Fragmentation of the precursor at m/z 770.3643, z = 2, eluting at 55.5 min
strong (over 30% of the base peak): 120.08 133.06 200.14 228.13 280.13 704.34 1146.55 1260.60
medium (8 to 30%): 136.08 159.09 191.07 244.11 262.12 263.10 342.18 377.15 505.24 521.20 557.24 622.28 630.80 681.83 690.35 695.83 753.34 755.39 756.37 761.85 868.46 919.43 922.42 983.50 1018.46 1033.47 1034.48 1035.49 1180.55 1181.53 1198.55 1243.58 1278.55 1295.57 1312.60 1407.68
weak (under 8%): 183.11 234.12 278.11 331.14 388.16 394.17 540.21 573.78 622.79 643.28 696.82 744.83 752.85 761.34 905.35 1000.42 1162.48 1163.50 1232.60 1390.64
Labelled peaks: {"y1": 133.06, "y2": 280.13, "y3": 394.17, "y4": 557.24, "y8": 1035.49, "y9": 1198.55, "y10": 1312.60, "b2": 228.13, "b3": 342.18, "b4": 505.24, "b6": 755.39, "b8": 983.50, "b9": 1146.55, "b9++": 573.78, "b10": 1260.60, "b10++": 630.80, "b11": 1407.68, "b11++": 704.34, "y2-H2O": 262.12, "y2-NH3": 263.10, "y3-NH3": 377.15, "y4-NH3": 540.21, "y8-NH3": 1018.46, "y9-H2O": 1180.55, "y9-NH3": 1181.53, "y10-NH3": 1295.57, "b10-NH3": 1243.58, "b11-NH3": 1390.64, "b11-NH3++": 695.83, "a2": 200.14, "a10": 1232.60, "parent-NH3++": 761.85, "int NY": 278.11, "immonium F": 120.08, "immonium Y": 136.08}
Rank 1: NLNYLHLDYNFN
Certainty: 0.99
Chemical formula: C71H98N18O21
Protein: Pre-mRNA-processing-splicing factor 8 (PRPF8, Q6P2Q9)
Organism: Homo sapiens
Precursor neutral mass: 1538.714 Da
Stretches of unproven order: N1-L2, L5-H6, L7-D8

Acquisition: Material from Homo sapiens was analysed. Fragmentation was carried out by HCD.